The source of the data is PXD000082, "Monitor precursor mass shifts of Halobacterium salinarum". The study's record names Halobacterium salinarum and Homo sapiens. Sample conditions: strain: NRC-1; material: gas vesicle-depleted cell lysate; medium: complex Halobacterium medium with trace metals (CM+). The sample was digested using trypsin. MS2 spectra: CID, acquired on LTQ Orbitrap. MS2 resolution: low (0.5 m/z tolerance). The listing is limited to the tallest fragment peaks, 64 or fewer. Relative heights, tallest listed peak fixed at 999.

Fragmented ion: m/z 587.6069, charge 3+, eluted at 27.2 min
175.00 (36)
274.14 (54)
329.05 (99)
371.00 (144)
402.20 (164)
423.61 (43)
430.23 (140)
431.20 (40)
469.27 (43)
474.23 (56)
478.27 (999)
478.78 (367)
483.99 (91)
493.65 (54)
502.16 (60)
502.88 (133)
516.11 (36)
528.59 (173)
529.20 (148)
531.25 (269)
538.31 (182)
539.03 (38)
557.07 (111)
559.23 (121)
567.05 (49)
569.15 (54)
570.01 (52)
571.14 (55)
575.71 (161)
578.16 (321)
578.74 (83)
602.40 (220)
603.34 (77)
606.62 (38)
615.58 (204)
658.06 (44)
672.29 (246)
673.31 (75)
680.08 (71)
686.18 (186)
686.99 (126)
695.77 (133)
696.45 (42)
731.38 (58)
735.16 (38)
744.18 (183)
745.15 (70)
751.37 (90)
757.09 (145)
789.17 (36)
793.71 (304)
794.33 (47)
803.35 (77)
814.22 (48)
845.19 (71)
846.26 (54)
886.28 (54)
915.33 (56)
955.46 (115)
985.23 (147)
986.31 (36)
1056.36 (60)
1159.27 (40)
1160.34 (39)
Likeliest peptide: AGIEWEAGTDEAEQVR (secure, 99%)
Modifications: none | Formula: C74H113N21O29 | Mass error: -1.4 ppm | Matched intensity: 44% | Cleavages seen: 13 of 15 | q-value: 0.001 | Protein match: isocitrate dehydrogenase (NADP(+)) (icd, Q9HNZ7) | Position in protein: 159-174 | Organism: Halobacterium salinarum | Precursor neutral mass: 1759.799 Da
Assignments:
793.71: b15^2
531.25: y4
602.40: y5
615.58: b12^2
686.18: b6
744.18: b14^2
538.31: y10^2
402.20: y3
529.20: a5 or y10-18^2
757.09: b7
371.00: b4
695.77: y12^2
502.88: y9^2
557.07: b5
751.37: y13-18^2
603.34: y5 isotope
845.19: y15^2
680.08: b13^2
731.38: y6
915.33: b9
474.23: y8^2
571.14: b11-18^2
274.14: y2
814.22: b8
423.61: y7^2
1159.27: b11
606.62: b12-18^2
735.16: b14-18^2
175.00: y1